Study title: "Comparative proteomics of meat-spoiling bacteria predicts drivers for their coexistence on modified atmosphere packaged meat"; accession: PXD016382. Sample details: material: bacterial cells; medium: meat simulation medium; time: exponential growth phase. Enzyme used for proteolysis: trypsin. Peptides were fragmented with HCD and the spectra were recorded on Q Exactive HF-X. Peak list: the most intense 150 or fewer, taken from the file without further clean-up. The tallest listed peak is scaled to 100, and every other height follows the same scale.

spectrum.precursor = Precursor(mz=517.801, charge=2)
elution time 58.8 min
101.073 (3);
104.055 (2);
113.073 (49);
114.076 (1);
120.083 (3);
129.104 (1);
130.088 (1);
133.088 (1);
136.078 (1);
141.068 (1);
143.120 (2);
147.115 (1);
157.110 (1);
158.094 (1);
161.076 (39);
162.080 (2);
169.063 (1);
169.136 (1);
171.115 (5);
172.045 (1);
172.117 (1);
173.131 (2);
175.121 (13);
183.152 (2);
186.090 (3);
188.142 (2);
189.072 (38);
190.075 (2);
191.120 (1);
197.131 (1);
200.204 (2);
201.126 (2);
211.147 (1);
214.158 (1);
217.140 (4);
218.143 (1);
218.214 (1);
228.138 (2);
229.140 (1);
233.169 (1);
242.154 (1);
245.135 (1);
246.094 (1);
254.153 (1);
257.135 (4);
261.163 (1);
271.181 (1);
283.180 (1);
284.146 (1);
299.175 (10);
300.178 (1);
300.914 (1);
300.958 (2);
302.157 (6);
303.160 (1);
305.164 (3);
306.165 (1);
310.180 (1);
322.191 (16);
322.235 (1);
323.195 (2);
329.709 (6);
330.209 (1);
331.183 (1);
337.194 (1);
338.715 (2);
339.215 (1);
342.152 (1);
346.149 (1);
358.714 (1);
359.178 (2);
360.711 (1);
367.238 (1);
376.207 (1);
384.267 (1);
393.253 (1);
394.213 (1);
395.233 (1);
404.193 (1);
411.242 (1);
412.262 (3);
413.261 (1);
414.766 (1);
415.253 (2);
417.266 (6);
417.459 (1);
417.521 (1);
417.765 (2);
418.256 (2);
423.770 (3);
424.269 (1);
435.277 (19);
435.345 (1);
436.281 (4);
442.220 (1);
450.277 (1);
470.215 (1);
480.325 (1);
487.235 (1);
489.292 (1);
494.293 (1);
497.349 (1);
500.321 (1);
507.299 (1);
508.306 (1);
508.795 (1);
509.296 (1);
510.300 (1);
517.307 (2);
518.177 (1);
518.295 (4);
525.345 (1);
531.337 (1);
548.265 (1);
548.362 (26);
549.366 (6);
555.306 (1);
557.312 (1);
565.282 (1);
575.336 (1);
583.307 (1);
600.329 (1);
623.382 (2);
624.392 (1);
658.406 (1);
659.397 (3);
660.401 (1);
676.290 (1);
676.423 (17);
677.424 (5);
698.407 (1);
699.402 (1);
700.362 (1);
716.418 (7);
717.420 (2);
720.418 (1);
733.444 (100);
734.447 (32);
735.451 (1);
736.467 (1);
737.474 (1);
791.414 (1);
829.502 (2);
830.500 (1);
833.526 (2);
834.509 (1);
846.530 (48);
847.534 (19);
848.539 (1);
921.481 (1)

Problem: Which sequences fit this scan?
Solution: GMLGQLLFR, 99%

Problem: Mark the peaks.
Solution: immonium Q at 101.073, immonium M at 104.055, immonium F at 120.083, int LG-CO at 143.120, y1-H2O at 157.110, y1-NH3 at 158.094, a2 at 161.076, a2 M+1 at 162.080, int LG at 171.115, int LG M+1 at 172.117, y1 at 175.121, int GQ at 186.090, b2 at 189.072, b2 M+1 at 190.075, int QL-CO at 214.158, int ML-CO at 217.140, int ML-CO M+1 at 218.143, int LF-CO at 233.169, int QL at 242.154, int ML at 245.135, int LF at 261.163, b3-H2O at 284.146, int LGQ at 299.175, int LGQ M+1 at 300.178, b3 at 302.157, b3 M+1 at 303.160, y2-NH3 at 305.164, y2-NH3 M+1 at 306.165, y2 at 322.191, y2 M+1 at 323.195, a4 at 331.183, y5++ at 338.715, y5++ M+1 at 339.215, y6-NH3++ at 358.714, b4 at 359.178, int LGQL at 412.262, y7-NH3++ at 415.253, y3-H2O at 417.266, y7++ at 423.770, y7++ M+1 at 424.269, y3 at 435.277, y3 M+1 at 436.281, b5-NH3 at 470.215, b5 at 487.235, y8++ at 489.292, prec-H2O++ at 508.795, prec-H2O++ M+1 at 509.296, y4-NH3 at 531.337, y4 at 548.362, y4 M+1 at 549.366, b6 at 600.329, y5-NH3 at 659.397, y5-NH3 M+1 at 660.401, y5 at 676.423, y5 M+1 at 677.424, y6-NH3 at 716.418, y6-NH3 M+1 at 717.420, y6 at 733.444, y6 M+1 at 734.447, y6 M+2 at 735.451, y7-NH3 at 829.502, y7-NH3 M+1 at 830.500, y7 at 846.530, y7 M+1 at 847.534, y7 M+2 at 848.539

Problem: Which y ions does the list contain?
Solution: y1, y2, y3, y4, y5, y6, y7 and y8.